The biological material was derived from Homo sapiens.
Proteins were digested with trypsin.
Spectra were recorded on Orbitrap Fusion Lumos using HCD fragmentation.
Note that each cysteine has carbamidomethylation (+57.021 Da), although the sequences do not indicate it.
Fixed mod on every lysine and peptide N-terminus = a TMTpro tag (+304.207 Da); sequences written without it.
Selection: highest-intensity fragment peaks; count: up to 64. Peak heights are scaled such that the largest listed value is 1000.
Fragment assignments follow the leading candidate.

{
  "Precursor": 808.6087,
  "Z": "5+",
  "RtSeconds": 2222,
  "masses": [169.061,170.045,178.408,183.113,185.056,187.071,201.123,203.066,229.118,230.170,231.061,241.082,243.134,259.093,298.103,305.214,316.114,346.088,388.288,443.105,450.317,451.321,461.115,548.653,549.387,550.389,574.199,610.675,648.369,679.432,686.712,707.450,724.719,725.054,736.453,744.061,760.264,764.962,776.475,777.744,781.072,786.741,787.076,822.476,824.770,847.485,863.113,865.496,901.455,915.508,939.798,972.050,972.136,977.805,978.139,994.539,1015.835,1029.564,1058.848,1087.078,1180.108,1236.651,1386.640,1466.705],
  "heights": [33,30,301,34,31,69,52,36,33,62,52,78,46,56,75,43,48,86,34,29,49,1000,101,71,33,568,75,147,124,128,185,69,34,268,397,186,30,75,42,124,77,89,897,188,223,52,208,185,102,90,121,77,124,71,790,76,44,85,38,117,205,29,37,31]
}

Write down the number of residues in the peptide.
25 amino acid residues.

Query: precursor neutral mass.
4038.007 Da, which is the difference m/z − 1.00728 multiplied by 5.

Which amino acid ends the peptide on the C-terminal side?
K, lysine.

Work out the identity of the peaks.
169.061 (internal GE-H2O) | 187.071 (internal GE) | 201.123 (internal ID-CO) | 203.066 (internal DD-CO) | 229.118 (internal ID) | 231.061 (internal DD) | 241.082 (internal EE-H2O) | 243.134 (internal EI) | 259.093 (internal EE) | 298.103 (internal EEG-H2O) | 305.214 (whole tag) | 316.114 (internal EEG) | 346.088 (internal DDD) | 451.321 (y_1) | 461.115 (internal DDDD) | 548.653 (b_6^3) | 550.389 (y_2) | 610.675 (b_8^3) | 648.369 (b_9^3) | 679.432 (y_3) | 686.712 (b_10^3) | 707.450 (b_4^2) | 725.054 (b_11^3) | 736.453 (y_4) | 744.061 (b_12^3) | 764.962 (b_5^2) | 787.076 (b_13^3) | 822.476 (b_6^2) | 824.770 (b_14^3) | 847.485 (y_5-H2O) | 863.113 (b_15^3) | 865.496 (y_5) | 901.455 (b_16^3) | 915.508 (b_8^2) | 939.798 (b_17^3) | 972.050 (b_9^2) | 978.139 (b_18^3) | 994.539 (y_6) | 1015.835 (b_19^3) | 1029.564 (b_10^2) | 1058.848 (b_20^3) | 1087.078 (b_11^2) | 1180.108 (b_13^2) | 1236.651 (b_14^2) | 1466.705 (b_18^2)

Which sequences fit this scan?
KKEDDDGEIDDGEIDDDDLEEGEVK
Estimated confidence: very high
Other candidates: none found

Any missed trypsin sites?
Missed cleavages: 2; C-terminal to K1 and K2.

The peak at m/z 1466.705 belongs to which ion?
The peak at m/z 1466.705 belongs to b_18^2, i.e. the first 18 residues (KKEDDDGEIDDGEIDDDD), charge 2+.

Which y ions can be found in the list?
y1, y2, y3, y4, y5 and y6.